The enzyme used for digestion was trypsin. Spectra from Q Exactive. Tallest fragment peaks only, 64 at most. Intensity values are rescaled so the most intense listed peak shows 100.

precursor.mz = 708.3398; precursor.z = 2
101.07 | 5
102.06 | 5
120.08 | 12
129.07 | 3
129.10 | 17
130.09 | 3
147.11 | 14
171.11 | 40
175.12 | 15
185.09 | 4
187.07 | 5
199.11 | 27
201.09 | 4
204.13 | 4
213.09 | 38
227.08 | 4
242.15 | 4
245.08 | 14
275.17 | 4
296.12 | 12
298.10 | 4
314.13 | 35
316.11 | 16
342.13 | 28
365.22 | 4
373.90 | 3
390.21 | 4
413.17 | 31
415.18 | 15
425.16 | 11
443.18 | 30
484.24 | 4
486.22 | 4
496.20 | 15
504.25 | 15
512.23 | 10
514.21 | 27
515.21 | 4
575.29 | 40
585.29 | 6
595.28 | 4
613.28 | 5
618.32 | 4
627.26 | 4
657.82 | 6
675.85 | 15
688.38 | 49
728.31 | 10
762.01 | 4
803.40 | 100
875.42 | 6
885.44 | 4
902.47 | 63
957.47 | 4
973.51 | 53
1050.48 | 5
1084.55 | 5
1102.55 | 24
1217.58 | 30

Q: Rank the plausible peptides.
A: TPDEAVDLANNTR (prob. 0.99)

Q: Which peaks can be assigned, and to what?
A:
803.40	y7
902.47	y8
973.51	y9
688.38	y6
171.11	a2
575.29	y5
213.09	int(PD)
314.13	b3
413.17	int(PDEA)
443.18	b4
1217.58	y11
342.13	int(PDE)
199.11	b2
514.21	b5
1102.55	y10
316.11	int(DEA)
496.20	b5-18
175.12	y1
504.25	y4
415.18	a4
245.08	int(DE)
296.12	b3-18
425.16	b4-18
512.23	int(PDEAV)
728.31	b7
657.82	y12^2
585.29	a6
1084.55	y10-18
102.06	imm. E
613.28	b6
627.26	int(PDEAVD)
486.22	a5
185.09	int(PD-28)
390.21	y3
885.44	y8-17
298.10	int(DEA-18)
595.28	b6-18
201.09	int(EA)

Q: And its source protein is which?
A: Aldehyde dehydrogenase (NAD(+)) (Pden_3898, A1B8X0), residues 404 to 416.